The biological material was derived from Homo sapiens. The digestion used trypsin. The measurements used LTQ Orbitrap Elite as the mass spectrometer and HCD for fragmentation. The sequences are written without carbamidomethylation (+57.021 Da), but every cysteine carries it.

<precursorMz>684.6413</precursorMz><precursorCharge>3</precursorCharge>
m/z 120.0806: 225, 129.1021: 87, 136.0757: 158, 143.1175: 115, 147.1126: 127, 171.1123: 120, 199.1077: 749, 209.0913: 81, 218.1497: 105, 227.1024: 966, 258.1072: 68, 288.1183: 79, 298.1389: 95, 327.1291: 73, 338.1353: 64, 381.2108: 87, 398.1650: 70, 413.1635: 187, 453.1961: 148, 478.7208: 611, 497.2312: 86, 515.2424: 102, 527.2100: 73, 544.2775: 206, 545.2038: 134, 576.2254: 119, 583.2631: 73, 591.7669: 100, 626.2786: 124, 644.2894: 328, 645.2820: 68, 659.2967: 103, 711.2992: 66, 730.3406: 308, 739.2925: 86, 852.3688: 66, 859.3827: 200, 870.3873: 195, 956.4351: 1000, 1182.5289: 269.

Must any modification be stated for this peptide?
Negative.

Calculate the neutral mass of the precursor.
The calculation (m/z − 1.00728) × 3 returns 2050.902 Da.

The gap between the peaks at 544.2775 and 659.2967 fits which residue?
With a residue mass of 115.0269, aspartate (D) matches the gap of 115.0192.

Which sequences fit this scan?
VAGESAEPEPEPEADYYAK
Certainty: almost certain, 99%

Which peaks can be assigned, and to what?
{"y8+": 956.4351, "int(EP)": 227.1024, "int(EP-CO)": 199.1077, "y8++": 478.7208, "b7+": 644.2894, "y6+": 730.3406, "y10+": 1182.5289, "y4+": 544.2775, "y7+": 859.3827, "b9+": 870.3873, "int(PEAD)": 413.1635, "imm Y": 136.0757, "int(EPEP)": 453.1961, "y1+": 147.1126, "b7-H2O+": 626.2786, "b2+": 171.1123, "int(PEADY)": 576.2254, "a2+": 143.1175, "y2+": 218.1497, "y5+": 659.2967, "b6+": 515.2424, "y10++": 591.7669, "int(AEP)": 298.1389, "y1-H2O+": 129.1021, "y3+": 381.2108, "b6-H2O+": 497.2312, "int(PEADYY)": 739.2925, "int(EP-H2O)": 209.0913, "int(ESA)": 288.1183, "int(AGE)": 258.1072, "b9-H2O+": 852.3688}

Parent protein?
Transforming growth factor beta-1 proprotein (TGFB1, P01137), residues 88 to 106.